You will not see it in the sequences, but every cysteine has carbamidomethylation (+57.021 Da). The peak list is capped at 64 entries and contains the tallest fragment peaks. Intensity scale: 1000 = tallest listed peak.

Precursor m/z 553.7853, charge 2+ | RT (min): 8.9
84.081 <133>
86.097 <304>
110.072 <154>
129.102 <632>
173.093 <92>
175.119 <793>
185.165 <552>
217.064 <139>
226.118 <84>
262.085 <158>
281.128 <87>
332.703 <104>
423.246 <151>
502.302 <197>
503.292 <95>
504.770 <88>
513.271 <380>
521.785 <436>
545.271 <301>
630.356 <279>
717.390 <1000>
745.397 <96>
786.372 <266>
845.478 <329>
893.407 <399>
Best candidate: M[Oxidation]NKSQLVDR
Estimated confidence: confident
Chemical formula: C44H79N15O16S; Matched intensity: 56%; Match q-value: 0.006; Protein: DNA-binding protein HU-beta, NS1 (HU-1) (hupB, Q0RDK9); Position in protein: 1-9; Stretches of unproven order: M1-N2, L6-D8
Ions assigned:
ion	m/z
immonium K-NH3	84.081
immonium L/I	86.097
y1	175.119
b2	262.085
y7 2+	423.246
y4	502.302
p-CH4SO 2+	521.785
p-NH3 2+	545.271
y5	630.356
y6	717.390
y7	845.478

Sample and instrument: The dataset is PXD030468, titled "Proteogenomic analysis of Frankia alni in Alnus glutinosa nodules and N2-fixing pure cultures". The sample originates from Frankia alni. Experimental condition: strain: ACN14a. Enzyme: trypsin. The instrument in this experiment was Q Exactive HF.